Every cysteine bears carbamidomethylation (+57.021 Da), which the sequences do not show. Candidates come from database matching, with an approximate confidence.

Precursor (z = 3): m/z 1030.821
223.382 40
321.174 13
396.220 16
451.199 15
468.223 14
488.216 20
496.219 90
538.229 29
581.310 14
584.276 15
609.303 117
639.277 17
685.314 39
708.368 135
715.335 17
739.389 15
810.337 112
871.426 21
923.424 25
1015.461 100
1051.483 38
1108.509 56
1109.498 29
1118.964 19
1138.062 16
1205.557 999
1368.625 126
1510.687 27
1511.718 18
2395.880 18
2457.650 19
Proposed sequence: VMEQLNWNPPDWIVYPGGALGNTSSCGK - 90%
PTMs: only the fixed ones; Formula: C137H204N36O42S2; Monoisotopic mass: 3089.4375 Da; Share of listed intensity explained: 87%; Cleavages seen: 13 of 27; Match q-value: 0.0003; Measured neutral mass: 3089.441 Da
Peak assignments: 451.199 -> y4, 488.216 -> b4, 496.219 -> PPDW internal, 538.229 -> y5, 584.276 -> b5-NH3, 609.303 -> PPDWI internal, 639.277 -> y6, 708.368 -> PPDWIV internal, 715.335 -> b6, 810.337 -> y8, 923.424 -> y9, 1015.461 -> b8, 1051.483 -> y11, 1108.509 -> y12, 1205.557 -> y13, 1368.625 -> y14, 1510.687 -> b12

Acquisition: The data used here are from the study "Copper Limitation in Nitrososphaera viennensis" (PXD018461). Taxon: Nitrososphaera viennensis EN76. The study examines how the soil ammonia-oxidizing archaeon Nitrososphaera viennensis responds to copper limitation induced by the chelator TETA. Transcriptomics compared copper-limited and copper-replete cultures. Proteomics covered only two copper-limited cultures harvested on day 13, with no control proteomes. Sample conditions: strain: EN76; material: cells; treatment: copper limitation (TETA chelator); time: 13 days; extract: TRIzol protein extract. The proteins underwent trypsin digestion. What were the spectra measured on? Q Exactive Plus. The software merged each recognised isotope cluster into one peak at charge 1.